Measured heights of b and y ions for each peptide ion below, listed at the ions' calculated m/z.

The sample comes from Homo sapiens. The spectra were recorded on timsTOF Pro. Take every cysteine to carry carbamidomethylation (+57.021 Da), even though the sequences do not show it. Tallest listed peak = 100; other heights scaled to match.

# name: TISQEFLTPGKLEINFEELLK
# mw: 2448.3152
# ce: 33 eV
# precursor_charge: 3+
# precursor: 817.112
Mass	Relative intensity	Annotation
1010.55	100	y17^2+
1074.55	94	b10
815.96	82	y14^2+
765.43	78	y13^2+
872.50	70	y15^2+
302.17	59	b3
430.23	57	b4
778.43	52	y6
1118.10	44	y19^2+
631.37	43	y5
1074.58	43	y18^2+
1005.56	35	y8
559.27	34	b5
819.42	32	b7
946.03	26	y16^2+
892.48	20	y7
706.34	17	b6
779.43	14	b14^2+
920.47	6	b8
//

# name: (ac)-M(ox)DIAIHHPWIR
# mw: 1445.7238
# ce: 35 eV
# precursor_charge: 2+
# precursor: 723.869
Mass	Relative intensity	Annotation
489.20	100	b4
418.16	87	b3
571.34	87	y4
305.08	75	b2
708.39	66	y5
876.40	60	b7
1029.57	58	y8
602.29	46	b5
958.54	40	y7
845.45	38	y6
739.34	31	b6
1142.66	27	y9
1159.54	18	b9
//

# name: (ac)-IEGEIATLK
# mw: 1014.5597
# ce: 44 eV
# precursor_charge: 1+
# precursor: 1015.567
Mass	Relative intensity	Annotation
584.29	100	b5
869.46	87	b8
361.24	82	y3
545.37	77	y5
655.33	76	b6
756.38	53	b7
//

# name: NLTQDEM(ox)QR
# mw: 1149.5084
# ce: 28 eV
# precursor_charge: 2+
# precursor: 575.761
Mass	Relative intensity	Annotation
822.34	100	y6
694.28	94	y5
923.39	67	y7
329.18	64	b3
228.13	54	b2
572.27	39	b5
579.26	36	y4
450.21	30	y3
303.18	26	y2
1036.47	17	y8
//

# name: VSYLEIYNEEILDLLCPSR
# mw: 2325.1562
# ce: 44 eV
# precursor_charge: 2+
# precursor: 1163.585
Mass	Relative intensity	Annotation
860.43	100	y7
359.20	73	y3
745.40	72	y6
592.30	66	b5
1215.64	65	y10
1111.53	62	b9
868.45	59	b7
632.32	53	y5
519.23	47	y4
1086.60	38	y9
1344.68	38	y11
973.51	8	y8
//

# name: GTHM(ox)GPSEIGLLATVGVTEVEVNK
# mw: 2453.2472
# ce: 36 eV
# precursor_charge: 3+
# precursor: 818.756
Mass	Relative intensity	Annotation
1245.67	100	y12
548.76	91	b11^2+
974.52	65	y9
769.39	59	b16^2+
717.38	55	y6
1097.56	49	b22^2+
489.27	43	y4
443.17	40	b4
691.34	35	b14^2+
818.92	31	b17^2+
492.22	27	b10^2+
983.43	22	b10
1096.51	17	b11
818.43	16	y7
1358.75	11	y13
684.28	5	b7
//

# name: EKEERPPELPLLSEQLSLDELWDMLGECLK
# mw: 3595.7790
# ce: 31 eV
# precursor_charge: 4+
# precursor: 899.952
Mass	Relative intensity	Annotation
606.29	100	y5
420.23	76	y3
576.26	64	y9^2+
1167.10	52	b20^2+
603.31	51	b10^2+
965.44	50	y8
719.38	41	y6
1102.58	31	b19^2+
1151.52	26	y9
672.33	14	b5
659.85	13	b11^2+
//

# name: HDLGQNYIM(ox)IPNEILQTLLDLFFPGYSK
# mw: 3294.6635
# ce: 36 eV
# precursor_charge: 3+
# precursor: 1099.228
Mass	Relative intensity	Annotation
1373.20	100	b23^2+
698.35	78	y6
1055.54	62	b18^2+
1169.59	56	b20^2+
1048.06	53	y18^2+
454.23	49	y4
1201.57	48	b10
1299.67	48	b22^2+
551.28	45	y5
828.36	43	b7
771.36	36	b13^2+
845.42	34	y7
1234.66	33	y21^2+
1088.48	30	b9
1528.80	28	y13
1186.61	24	y10
1373.21	23	y23^2+
941.45	20	b8
1073.53	19	y9
//

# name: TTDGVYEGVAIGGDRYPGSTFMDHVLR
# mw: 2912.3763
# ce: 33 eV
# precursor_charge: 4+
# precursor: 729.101
Mass	Relative intensity	Annotation
1074.54	100	y20^2+
904.93	91	b18^2+
630.31	79	y11^2+
876.42	62	b17^2+
847.41	60	y14^2+
639.36	54	y5
904.43	52	y16^2+
823.35	49	b8
789.90	48	y13^2+
524.33	44	y4
375.15	42	b4
474.22	41	b5
998.97	40	b20^2+
770.40	37	y6
1220.59	37	y22^2+
637.28	33	b6
1139.06	32	y21^2+
1046.03	30	y19^2+
996.49	28	y18^2+
960.97	27	y17^2+
875.92	26	y15^2+
917.47	23	y7
1220.58	23	b13
318.13	22	b3
1162.57	19	y10
766.33	18	b7
387.27	12	y3
1105.55	12	y9
1018.51	11	y8
//

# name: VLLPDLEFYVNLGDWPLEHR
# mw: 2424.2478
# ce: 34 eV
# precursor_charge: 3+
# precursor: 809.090
Mass	Relative intensity	Annotation
1050.51	100	y17^2+
476.74	96	y7^2+
326.18	88	y5^2+
651.36	87	y5
419.22	83	y6^2+
618.81	81	y10^2+
887.93	77	y14^2+
505.25	76	y8^2+
213.16	72	b2
1107.05	66	y18^2+
1163.60	62	y19^2+
312.18	58	y2
441.22	56	y3
1001.99	56	y16^2+
538.32	54	b5
749.88	52	y12^2+
952.46	51	y7
554.30	44	y4
837.44	43	y6
326.24	37	b3
1189.65	36	b10
927.52	33	b8
944.47	20	y15^2+
1009.48	7	y8
780.45	7	b7
1498.74	7	y12
//

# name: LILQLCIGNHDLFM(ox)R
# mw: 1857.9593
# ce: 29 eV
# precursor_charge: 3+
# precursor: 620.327
Mass	Relative intensity	Annotation
696.33	100	y11^2+
1118.54	77	y9
816.90	74	y13^2+
1005.46	57	y8
741.43	36	b6
//

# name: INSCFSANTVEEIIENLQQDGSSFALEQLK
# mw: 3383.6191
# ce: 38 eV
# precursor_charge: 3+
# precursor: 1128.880
Mass	Relative intensity	Annotation
315.17	100	b3
388.26	75	y3
780.33	75	b7
701.42	60	y6
622.27	58	b5
960.49	58	y17^2+
1022.55	49	y9
1017.03	41	y18^2+
475.20	39	b4
782.40	36	y14^2+
630.38	33	y5
995.43	31	b9
1146.07	31	y20^2+
1322.66	30	y12
1194.60	22	y11
1081.55	19	y19^2+
517.30	18	y4
//

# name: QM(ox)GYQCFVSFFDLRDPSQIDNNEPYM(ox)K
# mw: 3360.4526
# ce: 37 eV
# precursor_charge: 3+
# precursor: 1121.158
Mass	Relative intensity	Annotation
1123.02	100	y18^2+
683.31	80	y5
624.24	74	b5
726.33	74	y12^2+
554.26	62	y4
1168.53	51	b19^2+
1289.60	48	y21^2+
276.10	45	b2
1030.41	44	b8
1166.53	42	y19^2+
1216.07	34	y20^2+
333.12	31	b3
918.43	27	y15^2+
911.39	22	y7
496.19	12	b4
//

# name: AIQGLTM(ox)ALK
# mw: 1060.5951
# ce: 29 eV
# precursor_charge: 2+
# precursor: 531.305
Mass	Relative intensity	Annotation
877.48	100	y8
370.21	80	b4
802.41	54	b8
483.29	52	b5
260.20	42	y2
915.50	23	b9
731.38	14	b7
//